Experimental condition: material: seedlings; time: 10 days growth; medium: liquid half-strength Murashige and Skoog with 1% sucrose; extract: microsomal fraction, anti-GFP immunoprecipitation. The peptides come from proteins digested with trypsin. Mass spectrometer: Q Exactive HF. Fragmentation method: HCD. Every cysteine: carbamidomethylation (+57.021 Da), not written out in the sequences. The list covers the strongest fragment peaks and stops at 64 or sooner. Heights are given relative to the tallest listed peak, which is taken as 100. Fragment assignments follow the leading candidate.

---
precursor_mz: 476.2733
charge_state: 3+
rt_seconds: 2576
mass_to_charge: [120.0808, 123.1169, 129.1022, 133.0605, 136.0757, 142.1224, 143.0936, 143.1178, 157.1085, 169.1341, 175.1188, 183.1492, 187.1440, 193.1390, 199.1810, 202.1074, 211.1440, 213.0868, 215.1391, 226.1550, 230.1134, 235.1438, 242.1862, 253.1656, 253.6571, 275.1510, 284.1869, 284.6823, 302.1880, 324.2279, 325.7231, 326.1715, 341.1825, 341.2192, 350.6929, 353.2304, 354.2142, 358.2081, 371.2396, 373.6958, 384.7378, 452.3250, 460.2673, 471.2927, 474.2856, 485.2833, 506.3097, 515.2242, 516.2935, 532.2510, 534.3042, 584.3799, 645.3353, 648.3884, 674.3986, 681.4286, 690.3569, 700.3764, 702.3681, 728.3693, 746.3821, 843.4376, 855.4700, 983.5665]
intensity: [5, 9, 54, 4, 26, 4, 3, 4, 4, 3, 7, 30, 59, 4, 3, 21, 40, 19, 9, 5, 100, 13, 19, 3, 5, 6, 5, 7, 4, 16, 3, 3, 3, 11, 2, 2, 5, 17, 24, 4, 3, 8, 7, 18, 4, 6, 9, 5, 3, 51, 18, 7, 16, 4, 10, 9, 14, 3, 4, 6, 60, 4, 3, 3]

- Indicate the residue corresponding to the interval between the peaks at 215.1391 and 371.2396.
  A difference of 156.1005 is observed; it matches arginine (R), residue mass 156.1011.

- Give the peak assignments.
  133.0605 -> y1 +N, 230.1134 -> y2 +P, 358.2081 -> y3 +K, 471.2927 -> y4 +I, 584.3799 -> y5 +L, 681.4286 -> y6 +P, 341.2192 -> y6(2+), 215.1391 -> b2 +TI, 371.2396 -> b3 +R, 534.3042 -> b4 +Y, 746.3821 -> b6 +PD, 373.6958 -> b6(2+), 843.4376 -> b7 +P, 213.0868 -> y2-NH3, 341.1825 -> y3-NH3, 353.2304 -> b3-H2O, 354.2142 -> b3-NH3, 516.2935 -> b4-H2O, 728.3693 -> b6-H2O, 187.1440 -> a2, 506.3097 -> a4, 183.1492 -> internal-PL-CO, 211.1440 -> internal-PL, 226.1550 -> internal-KP, 242.1862 -> internal-IK, 324.2279 -> internal-PLI, 326.1715 -> internal-DPL, 452.3250 -> internal-PLIK, 532.2510 -> internal-RYPD, 136.0757 -> imm. Y

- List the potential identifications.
  TIRYPDPLIKPN
Assignment confidence: 0.99